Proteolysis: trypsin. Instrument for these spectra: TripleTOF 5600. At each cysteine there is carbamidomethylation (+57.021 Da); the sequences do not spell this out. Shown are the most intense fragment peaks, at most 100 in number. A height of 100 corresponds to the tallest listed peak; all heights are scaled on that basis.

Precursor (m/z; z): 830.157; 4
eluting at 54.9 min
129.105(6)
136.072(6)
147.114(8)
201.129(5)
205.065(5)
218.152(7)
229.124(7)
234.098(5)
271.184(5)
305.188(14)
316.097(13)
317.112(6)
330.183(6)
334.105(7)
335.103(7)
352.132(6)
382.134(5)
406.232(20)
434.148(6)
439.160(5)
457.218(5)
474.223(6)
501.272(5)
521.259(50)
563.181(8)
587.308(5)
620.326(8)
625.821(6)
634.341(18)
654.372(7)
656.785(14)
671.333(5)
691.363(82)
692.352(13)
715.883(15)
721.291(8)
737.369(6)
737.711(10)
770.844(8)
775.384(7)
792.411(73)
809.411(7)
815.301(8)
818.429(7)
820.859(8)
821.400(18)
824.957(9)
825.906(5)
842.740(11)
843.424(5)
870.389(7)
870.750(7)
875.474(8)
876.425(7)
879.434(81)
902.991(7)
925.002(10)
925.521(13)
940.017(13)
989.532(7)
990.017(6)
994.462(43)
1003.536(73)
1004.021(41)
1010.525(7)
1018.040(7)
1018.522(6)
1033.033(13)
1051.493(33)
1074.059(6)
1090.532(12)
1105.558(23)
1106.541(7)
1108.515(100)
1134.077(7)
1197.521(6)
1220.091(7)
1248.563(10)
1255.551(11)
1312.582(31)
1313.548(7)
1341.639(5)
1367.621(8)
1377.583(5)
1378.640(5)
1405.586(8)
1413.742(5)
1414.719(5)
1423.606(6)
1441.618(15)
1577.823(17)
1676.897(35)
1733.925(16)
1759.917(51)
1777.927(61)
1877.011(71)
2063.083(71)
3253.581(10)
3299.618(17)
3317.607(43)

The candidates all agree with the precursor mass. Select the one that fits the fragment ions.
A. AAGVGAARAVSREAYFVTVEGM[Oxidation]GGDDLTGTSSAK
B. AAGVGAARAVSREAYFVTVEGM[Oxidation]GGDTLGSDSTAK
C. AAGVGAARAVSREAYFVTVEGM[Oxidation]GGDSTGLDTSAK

C, peptide AAGVGAARAVSREAYFVTVEGM[Oxidation]GGDSTGLDTSAK.

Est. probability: 99%
Annotated peaks:
mz,ion
1108.515,y12
691.363,y7
879.434,y9
792.411,y8
1003.536,b20++
1877.011,b19
2063.083,b21
1777.927,b18
1759.917,b18-H2O
521.259,y5
994.462,y10
3317.607,precursor
1676.897,b17
1051.493,y11
1312.582,y14
1105.558,b22++
406.232,y4
634.341,y6
1577.823,b16
715.883,b15++
1441.618,y15
656.785,y14++
842.740,b26+++
1255.551,y13
147.114,y1
770.844,y16++
218.152,y2
1220.091,b25++
775.384,b24+++
1134.077,b23++
654.372,b8
876.425,b27+++
1106.541,precursor+++
317.112,int. GGDS
737.369,b22+++
1423.606,y15-H2O
825.906,precursor-NH3++++
205.065,int. GM[Oxidation]
1413.742,b15-NH3